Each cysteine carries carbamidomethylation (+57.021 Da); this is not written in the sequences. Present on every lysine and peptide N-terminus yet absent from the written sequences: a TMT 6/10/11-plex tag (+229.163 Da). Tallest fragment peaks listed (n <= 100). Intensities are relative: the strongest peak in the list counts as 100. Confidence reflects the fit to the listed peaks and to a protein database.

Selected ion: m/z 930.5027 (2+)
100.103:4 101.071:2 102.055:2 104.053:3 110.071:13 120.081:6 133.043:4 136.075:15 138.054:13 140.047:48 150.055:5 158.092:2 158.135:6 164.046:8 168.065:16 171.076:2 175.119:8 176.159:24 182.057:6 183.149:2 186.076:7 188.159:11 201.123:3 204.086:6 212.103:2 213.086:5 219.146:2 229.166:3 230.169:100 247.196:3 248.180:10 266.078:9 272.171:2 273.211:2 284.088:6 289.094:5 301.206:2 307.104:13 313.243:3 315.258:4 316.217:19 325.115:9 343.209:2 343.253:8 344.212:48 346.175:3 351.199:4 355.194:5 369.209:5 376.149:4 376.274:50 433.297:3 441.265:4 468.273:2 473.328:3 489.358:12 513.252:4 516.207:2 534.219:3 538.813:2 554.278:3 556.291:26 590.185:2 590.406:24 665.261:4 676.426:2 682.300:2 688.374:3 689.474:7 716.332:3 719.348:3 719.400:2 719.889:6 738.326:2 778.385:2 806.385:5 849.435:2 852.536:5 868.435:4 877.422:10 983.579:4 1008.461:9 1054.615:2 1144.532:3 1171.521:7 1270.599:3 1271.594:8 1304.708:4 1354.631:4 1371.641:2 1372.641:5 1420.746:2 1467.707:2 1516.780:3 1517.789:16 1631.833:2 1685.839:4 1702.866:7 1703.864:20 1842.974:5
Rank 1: NPDYSAMYVTIK [0.99]
Elemental formula: C79[13C]8H136N16[15N]2O24S | Monoisotopic mass: 1858.9905 Da | Share of listed intensity explained: 47% | Source protein: Mitochondrial enolase superfamily member 1 (NEMVEDRAFT_v1g157829, A7RF96) | Stretches of unproven order: none
Ions assigned: immonium M at 104.053; immonium Y at 136.075; cleaved tag at 230.169; a1 at 316.217; b1 at 344.212; internal PDY at 376.149; y1 at 376.274; b2 at 441.265; y2 at 489.358; internal PDYSA at 534.219; b3 at 556.291; y3 at 590.406; internal PDYSAM at 665.261; y4 at 689.474; b4 at 719.348; b5 at 806.385; y5 at 852.536; b6 at 877.422; y6 at 983.579; b7 at 1008.461; y7 at 1054.615; b8 at 1171.521; b9 at 1270.599; y9 at 1304.708; b10 at 1371.641; b11-NH3 at 1467.707; y11 at 1516.780

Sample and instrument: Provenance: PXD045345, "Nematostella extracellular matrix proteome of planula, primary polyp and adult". The material is from Nematostella vectensis. Sample details: material: decellularized mesoglea (extracellular matrix). Protease for the digest: trypsin. Tandem mass spectra were obtained on Q Exactive.